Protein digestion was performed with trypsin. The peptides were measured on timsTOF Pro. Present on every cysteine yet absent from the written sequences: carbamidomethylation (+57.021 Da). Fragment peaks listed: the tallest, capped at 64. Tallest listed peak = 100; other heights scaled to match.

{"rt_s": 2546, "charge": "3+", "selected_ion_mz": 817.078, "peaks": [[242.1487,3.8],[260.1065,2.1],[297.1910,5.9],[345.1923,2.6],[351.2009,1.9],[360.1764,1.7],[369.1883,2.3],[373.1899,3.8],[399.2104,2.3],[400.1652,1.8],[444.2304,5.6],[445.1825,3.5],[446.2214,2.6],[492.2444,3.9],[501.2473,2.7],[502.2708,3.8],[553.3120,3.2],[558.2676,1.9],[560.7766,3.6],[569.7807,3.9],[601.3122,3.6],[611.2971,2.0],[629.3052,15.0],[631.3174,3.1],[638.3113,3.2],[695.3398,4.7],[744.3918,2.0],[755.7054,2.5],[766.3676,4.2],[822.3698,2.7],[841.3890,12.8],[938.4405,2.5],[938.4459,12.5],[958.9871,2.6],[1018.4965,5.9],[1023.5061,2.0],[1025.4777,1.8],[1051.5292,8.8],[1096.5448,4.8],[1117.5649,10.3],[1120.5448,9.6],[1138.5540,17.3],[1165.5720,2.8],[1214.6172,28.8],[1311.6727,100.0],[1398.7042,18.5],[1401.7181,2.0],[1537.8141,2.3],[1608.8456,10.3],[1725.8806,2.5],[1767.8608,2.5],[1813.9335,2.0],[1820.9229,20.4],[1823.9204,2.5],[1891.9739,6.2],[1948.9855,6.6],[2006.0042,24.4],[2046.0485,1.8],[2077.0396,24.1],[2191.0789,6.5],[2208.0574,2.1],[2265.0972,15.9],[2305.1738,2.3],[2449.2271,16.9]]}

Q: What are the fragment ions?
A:
- y4, 502.27
- y5, 631.32
- y6, 744.39
- y9, 1117.56
- y10, 1214.62
- y11, 1311.67
- y12, 1398.70
- y14, 1608.85
- y16, 1820.92
- y17, 1891.97
- y18, 1948.99
- y19, 2006.00
- y20, 2077.04
- y21, 2208.06
- y22, 2265.10
- y22 3+, 755.71
- b3, 242.15
- b4, 373.19
- b5, 444.23
- b6, 501.25
- b7, 558.27
- b8, 629.31
- b10, 841.39
- b11, 938.44
- b12, 1051.53
- b13, 1138.55
- y21-NH3, 2191.08
- b8-H2O, 611.30
- b13-H2O, 1120.54
- a4, 345.19
- a8, 601.31
- precursor, 2449.23
- internal-AGM, 260.11

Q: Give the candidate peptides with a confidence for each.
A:
1. LAGMAGGAPDPLSPPPFELEHAFK (near certain, 99%)